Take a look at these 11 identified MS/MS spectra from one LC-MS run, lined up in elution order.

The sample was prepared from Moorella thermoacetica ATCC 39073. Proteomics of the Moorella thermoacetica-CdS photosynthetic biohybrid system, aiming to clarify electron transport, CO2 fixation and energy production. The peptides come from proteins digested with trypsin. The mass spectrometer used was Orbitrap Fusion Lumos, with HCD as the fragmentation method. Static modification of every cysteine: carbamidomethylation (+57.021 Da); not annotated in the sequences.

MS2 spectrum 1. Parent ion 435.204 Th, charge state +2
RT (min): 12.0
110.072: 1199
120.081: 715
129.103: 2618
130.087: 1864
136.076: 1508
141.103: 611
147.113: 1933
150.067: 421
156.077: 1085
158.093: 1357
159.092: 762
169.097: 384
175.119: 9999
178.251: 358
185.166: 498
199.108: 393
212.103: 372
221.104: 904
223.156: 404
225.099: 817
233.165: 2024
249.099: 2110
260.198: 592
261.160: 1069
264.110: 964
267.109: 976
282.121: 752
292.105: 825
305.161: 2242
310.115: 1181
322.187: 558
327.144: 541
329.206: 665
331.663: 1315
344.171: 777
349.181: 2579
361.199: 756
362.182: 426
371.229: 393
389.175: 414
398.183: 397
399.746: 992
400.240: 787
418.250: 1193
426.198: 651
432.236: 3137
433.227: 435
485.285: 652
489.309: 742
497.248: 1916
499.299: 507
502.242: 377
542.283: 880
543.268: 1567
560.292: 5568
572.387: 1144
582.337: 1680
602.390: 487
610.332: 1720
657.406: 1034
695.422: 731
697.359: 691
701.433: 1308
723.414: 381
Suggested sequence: GDHQAWR
Confidence: 99%
Competing matches: none found
Fragment matches:
m/z 110.072: immonium H
m/z 158.093: y1-NH3
m/z 159.092: immonium W
m/z 175.119: y1
m/z 282.121: a3
m/z 292.105: b3-H2O
m/z 310.115: b3
m/z 344.171: y2-NH3
m/z 349.181: y5²⁺
m/z 361.199: y2
m/z 398.183: y6-NH3²⁺
m/z 426.198: precursor-H2O²⁺
m/z 432.236: y3
m/z 542.283: y4-H2O
m/z 543.268: y4-NH3
m/z 560.292: y4
m/z 697.359: y5

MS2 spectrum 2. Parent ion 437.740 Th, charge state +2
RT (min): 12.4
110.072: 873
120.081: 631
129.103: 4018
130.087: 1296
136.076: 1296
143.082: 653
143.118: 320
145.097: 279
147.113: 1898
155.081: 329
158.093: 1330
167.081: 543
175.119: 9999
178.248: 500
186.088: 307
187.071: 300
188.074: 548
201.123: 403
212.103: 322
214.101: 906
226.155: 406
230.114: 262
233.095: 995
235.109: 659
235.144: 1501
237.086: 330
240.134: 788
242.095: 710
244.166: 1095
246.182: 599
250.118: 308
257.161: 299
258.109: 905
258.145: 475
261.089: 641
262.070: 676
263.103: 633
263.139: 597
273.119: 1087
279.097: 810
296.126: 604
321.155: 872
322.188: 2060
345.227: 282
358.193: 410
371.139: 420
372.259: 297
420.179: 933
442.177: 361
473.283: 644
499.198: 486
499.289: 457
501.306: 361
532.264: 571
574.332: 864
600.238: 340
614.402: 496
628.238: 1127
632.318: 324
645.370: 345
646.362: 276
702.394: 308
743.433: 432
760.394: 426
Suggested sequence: ATQTGAVAR
Confidence: 98%
Competing matches: none found
Fragment matches:
m/z 145.097: a2
m/z 155.081: b2-H2O
m/z 158.093: y1-NH3
m/z 175.119: y1
m/z 212.103: internal-TGA-H2O
m/z 230.114: internal-TGA
m/z 345.227: y3
m/z 473.283: y5
m/z 574.332: y6
m/z 702.394: y7

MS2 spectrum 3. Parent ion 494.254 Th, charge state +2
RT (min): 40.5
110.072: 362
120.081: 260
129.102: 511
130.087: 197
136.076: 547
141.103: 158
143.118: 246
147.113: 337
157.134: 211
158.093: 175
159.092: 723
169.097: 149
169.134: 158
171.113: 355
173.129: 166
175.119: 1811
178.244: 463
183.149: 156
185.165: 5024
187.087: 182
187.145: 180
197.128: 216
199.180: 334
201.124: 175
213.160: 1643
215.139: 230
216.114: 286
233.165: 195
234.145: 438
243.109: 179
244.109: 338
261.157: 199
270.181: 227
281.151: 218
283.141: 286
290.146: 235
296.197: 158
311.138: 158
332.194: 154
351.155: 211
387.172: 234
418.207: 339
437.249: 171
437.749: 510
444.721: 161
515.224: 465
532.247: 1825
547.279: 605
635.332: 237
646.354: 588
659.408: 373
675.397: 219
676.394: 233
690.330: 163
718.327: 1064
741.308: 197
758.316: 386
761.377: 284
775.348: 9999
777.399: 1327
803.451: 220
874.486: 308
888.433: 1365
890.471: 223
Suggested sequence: VLGWNQDR
Confidence: 99%
Competing matches: none found
Fragment matches:
m/z 143.118: internal-LG-CO
m/z 158.093: y1-NH3
m/z 159.092: immonium W
m/z 171.113: internal-LG
m/z 175.119: y1
m/z 185.165: a2
m/z 213.160: b2
m/z 216.114: internal-GW-CO
m/z 243.109: internal-NQ
m/z 244.109: internal-GW
m/z 270.181: b3
m/z 290.146: y2
m/z 351.155: y5-NH3²⁺
m/z 418.207: y3
m/z 444.721: y7²⁺
m/z 515.224: y4-NH3
m/z 532.247: y4
m/z 718.327: y5
m/z 758.316: y6-NH3
m/z 775.348: y6
m/z 888.433: y7

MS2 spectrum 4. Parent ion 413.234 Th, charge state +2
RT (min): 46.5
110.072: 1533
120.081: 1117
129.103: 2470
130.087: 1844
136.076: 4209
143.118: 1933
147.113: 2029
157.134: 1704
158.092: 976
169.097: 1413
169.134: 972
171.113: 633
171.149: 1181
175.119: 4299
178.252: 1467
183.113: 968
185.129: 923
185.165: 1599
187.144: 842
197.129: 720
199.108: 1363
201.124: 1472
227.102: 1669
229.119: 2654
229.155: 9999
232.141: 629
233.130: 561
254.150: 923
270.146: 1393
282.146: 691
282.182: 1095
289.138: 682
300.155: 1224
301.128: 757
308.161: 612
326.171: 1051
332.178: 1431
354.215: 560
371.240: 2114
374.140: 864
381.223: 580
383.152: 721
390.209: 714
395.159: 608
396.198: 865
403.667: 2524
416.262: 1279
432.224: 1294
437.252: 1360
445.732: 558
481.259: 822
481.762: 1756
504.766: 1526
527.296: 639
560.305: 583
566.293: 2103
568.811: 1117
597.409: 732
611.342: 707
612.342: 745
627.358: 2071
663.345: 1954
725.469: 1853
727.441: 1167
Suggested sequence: [Gln->pyro-Glu]-QVAQALGR
Confidence: 90%
Competing matches: none found
Fragment matches:
m/z 158.092: y1-NH3
m/z 175.119: y1
m/z 183.113: a2
m/z 232.141: y2
m/z 254.150: a3
m/z 282.146: b3
m/z 416.262: y4
m/z 527.296: y5-NH3

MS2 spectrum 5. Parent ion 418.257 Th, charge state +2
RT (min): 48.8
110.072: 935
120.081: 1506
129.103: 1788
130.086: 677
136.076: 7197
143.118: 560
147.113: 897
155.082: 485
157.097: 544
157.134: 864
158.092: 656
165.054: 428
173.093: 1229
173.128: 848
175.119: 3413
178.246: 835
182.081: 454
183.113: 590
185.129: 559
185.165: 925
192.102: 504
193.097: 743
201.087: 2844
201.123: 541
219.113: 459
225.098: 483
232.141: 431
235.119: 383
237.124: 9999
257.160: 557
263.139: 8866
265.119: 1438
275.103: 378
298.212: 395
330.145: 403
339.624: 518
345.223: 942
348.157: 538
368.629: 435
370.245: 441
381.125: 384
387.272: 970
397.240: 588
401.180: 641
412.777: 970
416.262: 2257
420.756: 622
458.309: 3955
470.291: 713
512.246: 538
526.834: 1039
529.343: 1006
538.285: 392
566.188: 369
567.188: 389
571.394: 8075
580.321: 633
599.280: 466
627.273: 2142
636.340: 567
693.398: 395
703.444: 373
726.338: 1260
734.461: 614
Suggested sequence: TYLALVR
Confidence: 99%
Competing matches: none found
Fragment matches:
m/z 136.076: immonium Y
m/z 157.134: internal-LA-CO
m/z 158.092: y1-NH3
m/z 175.119: y1
m/z 185.129: internal-LA
m/z 237.124: a2
m/z 257.160: y2-NH3
m/z 265.119: b2
m/z 298.212: internal-LAL
m/z 370.245: y3-NH3
m/z 387.272: y3
m/z 458.309: y4
m/z 571.394: y5
m/z 734.461: y6

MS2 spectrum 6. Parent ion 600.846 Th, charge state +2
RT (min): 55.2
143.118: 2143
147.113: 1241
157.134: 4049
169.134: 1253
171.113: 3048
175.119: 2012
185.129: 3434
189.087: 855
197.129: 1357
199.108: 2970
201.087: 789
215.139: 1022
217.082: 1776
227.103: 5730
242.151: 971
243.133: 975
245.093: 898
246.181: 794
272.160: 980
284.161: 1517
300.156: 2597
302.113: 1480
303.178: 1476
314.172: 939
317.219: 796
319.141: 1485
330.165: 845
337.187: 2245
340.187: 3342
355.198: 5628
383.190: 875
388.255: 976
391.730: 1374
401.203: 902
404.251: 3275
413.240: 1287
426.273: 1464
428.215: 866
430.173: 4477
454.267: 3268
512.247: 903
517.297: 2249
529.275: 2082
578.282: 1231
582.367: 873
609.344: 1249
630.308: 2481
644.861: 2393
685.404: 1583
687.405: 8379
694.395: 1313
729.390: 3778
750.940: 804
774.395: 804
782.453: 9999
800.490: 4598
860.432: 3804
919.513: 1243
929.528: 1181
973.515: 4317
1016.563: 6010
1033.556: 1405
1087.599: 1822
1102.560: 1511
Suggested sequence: LASELGIEQIK
Confidence: 99%
Competing matches: none found
Fragment matches:
m/z 147.113: y1
m/z 157.134: a2
m/z 185.129: b2
m/z 272.160: b3
m/z 330.165: internal-SEL
m/z 383.190: b4-H2O
m/z 388.255: y3
m/z 401.203: b4
m/z 428.215: internal-GIEQ
m/z 517.297: y4
m/z 687.405: y6
m/z 800.490: y7
m/z 929.528: y8
m/z 1016.563: y9
m/z 1087.599: y10
Likely co-fragmented peptide: VAELVAAINHPPTAAAVR (3+, m/z 600.68): b2 171.113, y1 175.119, b3 300.156, b4 413.240, y7 685.404, y8 782.453, y9 919.513, y10 1033.556

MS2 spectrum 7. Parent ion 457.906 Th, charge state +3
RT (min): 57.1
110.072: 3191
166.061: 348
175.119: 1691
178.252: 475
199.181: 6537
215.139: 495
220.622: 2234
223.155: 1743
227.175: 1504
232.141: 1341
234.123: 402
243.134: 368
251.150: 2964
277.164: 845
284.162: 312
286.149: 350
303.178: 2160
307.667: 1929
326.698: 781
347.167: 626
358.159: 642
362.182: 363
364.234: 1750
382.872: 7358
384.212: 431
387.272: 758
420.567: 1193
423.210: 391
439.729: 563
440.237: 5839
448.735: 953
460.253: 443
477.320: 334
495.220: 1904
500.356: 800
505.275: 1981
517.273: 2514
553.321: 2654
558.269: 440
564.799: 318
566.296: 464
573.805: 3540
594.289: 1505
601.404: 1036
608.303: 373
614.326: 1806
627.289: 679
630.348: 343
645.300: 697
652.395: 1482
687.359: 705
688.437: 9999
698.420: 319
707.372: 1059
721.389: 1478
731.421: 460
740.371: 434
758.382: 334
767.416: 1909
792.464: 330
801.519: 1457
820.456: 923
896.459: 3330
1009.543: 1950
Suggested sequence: TGYHVSLPGLDGR
Confidence: 99%
Competing matches: none found
Fragment matches:
m/z 110.072: immonium H
m/z 175.119: y1
m/z 232.141: y2
m/z 307.667: y6²⁺
m/z 347.167: y3
m/z 460.253: y4
m/z 517.273: y5
m/z 558.269: b5
m/z 614.326: y6
m/z 627.289: b6-H2O
m/z 645.300: b6
m/z 740.371: b7-H2O
m/z 758.382: b7
Likely co-fragmented peptide: LLHLEDVLHQR (3+, m/z 458.26): b2 227.175, y2 303.178, b3 364.234, y3 440.237, b4 477.320, y4 553.321, b6 721.389, y6 767.416, b7 820.456, y7 896.459, y8 1009.543

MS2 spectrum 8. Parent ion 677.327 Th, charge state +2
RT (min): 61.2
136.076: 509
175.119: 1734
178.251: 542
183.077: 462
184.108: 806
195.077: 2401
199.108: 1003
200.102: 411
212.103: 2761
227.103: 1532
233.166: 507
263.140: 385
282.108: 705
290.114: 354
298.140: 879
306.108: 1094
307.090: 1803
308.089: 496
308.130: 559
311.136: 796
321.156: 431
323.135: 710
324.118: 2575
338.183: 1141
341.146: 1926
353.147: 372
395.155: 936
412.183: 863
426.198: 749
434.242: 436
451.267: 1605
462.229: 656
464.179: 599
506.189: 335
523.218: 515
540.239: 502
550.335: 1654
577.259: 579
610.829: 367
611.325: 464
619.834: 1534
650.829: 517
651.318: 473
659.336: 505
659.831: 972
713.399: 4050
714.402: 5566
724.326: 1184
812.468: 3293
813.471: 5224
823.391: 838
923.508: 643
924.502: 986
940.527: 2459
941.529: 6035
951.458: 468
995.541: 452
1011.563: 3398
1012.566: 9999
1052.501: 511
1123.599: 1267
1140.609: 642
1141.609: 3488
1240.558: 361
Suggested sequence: IGMTQVFDETGR
Confidence: 90%
Competing matches: none found
Fragment matches:
m/z 175.119: y1
m/z 462.229: y4
m/z 577.259: y5
m/z 724.326: y6
m/z 823.391: y7
m/z 951.458: y8
m/z 1052.501: y9
m/z 1240.558: y11
Likely co-fragmented peptide: NPEAQVYVLYR (2+, m/z 676.35): b2 212.103, y2 338.183, b3 341.146, b4 412.183, y3 451.267, b5 540.239, y4 550.335, y5 713.399, y6 812.468, y7 940.527, y8 1011.563, y9 1140.609

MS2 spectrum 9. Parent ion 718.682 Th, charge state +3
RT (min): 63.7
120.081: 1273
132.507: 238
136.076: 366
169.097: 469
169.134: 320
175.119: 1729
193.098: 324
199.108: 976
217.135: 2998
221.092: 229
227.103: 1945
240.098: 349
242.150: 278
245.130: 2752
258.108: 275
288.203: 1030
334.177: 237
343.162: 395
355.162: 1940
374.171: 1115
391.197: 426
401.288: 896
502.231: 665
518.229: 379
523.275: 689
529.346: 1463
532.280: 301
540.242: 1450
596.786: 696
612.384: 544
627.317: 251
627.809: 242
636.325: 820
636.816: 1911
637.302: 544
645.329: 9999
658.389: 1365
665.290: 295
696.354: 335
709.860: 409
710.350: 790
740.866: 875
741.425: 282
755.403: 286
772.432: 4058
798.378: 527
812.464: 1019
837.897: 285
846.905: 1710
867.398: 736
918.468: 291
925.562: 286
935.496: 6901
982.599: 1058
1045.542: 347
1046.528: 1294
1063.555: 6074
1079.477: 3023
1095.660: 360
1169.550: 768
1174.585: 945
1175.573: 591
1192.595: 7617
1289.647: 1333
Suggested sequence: GYLQPDGTMTFEADRPVTR
Confidence: 90%
Competing matches: none found
Fragment matches:
m/z 120.081: immonium F
m/z 136.076: immonium Y
m/z 175.119: y1
m/z 193.098: a2
m/z 221.092: b2
m/z 334.177: b3
m/z 740.866: y13²⁺
m/z 798.378: y14²⁺
m/z 837.897: y15-H2O²⁺
m/z 846.905: y15²⁺
m/z 1174.585: y10-NH3
Likely co-fragmented peptide: FPEQYNEQLLR (2+, m/z 718.86): b2 245.130, y2 288.203, b3 374.171, y3 401.288, b4 502.231, y4 529.346, y5 658.389, b5 665.290, y6 772.432, y7 935.496, y8 1063.555, y9 1192.595, y10 1289.647

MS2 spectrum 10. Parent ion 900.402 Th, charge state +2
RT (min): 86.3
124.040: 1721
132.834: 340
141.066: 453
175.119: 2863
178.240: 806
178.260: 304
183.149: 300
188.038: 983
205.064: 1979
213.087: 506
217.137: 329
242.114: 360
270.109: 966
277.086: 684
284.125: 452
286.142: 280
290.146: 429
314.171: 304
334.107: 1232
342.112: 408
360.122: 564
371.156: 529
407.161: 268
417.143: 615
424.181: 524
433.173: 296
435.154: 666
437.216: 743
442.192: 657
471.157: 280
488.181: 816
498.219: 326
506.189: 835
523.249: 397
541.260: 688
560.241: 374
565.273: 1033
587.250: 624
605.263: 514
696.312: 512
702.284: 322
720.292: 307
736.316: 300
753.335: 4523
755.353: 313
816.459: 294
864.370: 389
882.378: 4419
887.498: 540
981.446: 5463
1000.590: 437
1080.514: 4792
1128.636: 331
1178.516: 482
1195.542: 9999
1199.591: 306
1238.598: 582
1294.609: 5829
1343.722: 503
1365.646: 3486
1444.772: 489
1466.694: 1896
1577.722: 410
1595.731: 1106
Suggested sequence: GM[Oxidation]ETAVDVVEGMQFDR
Confidence: 99%
Competing matches: none found
Fragment matches:
m/z 141.066: b2-CH4SO
m/z 175.119: y1
m/z 205.064: b2
m/z 270.109: b3-CH4SO
m/z 277.086: internal-M[Oxidation]E
m/z 286.142: internal-AVD
m/z 290.146: y2
m/z 314.171: internal-VDV
m/z 334.107: b3
m/z 371.156: b4-CH4SO
m/z 407.161: a4
m/z 417.143: b4-H2O
m/z 435.154: b4
m/z 437.216: y3
m/z 442.192: b5-CH4SO
m/z 488.181: b5-H2O
m/z 506.189: b5
m/z 541.260: b6-CH4SO
m/z 565.273: y4
m/z 587.250: b6-H2O
m/z 605.263: b6
m/z 696.312: y5
m/z 702.284: b7-H2O
m/z 720.292: b7
m/z 736.316: y6-NH3
m/z 753.335: y6
m/z 755.353: b8-CH4SO
m/z 864.370: y7-H2O
m/z 882.378: y7
m/z 981.446: y8
m/z 1080.514: y9
m/z 1178.516: y10-NH3
m/z 1195.542: y10
m/z 1294.609: y11
m/z 1365.646: y12
m/z 1466.694: y13
m/z 1577.722: y14-H2O
m/z 1595.731: y14
Likely co-fragmented peptide: SGPITSQQIAAELNLTR (2+, m/z 899.99): b3 242.114, y7 816.459, y8 887.498, y10 1128.636, y12 1343.722, y13 1444.772

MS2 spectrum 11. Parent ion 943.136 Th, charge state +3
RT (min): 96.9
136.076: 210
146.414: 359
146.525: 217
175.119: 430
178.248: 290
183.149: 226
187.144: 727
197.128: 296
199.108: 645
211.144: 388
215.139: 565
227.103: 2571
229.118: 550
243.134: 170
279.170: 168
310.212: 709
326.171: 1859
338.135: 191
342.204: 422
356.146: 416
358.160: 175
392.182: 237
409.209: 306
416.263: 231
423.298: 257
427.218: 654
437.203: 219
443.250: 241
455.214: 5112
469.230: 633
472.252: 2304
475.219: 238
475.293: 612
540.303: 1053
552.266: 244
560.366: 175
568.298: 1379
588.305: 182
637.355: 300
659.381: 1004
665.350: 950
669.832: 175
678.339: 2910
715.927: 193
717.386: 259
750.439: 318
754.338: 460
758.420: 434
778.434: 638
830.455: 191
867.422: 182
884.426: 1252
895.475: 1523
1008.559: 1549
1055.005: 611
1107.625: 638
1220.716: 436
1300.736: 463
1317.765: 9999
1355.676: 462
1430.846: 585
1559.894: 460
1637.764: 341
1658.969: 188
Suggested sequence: TLLDYLPANNLEDPPFRPSSDPAER
Confidence: 90%
Competing matches: none found
Fragment matches:
m/z 136.076: immonium Y
m/z 175.119: y1
m/z 187.144: a2
m/z 197.128: b2-H2O
m/z 215.139: b2
m/z 310.212: b3-H2O
m/z 443.250: b4
m/z 472.252: y4
m/z 588.305: b5-H2O
m/z 669.832: y12-NH3²⁺
m/z 678.339: y12²⁺
m/z 1055.005: y19²⁺
m/z 1355.676: y12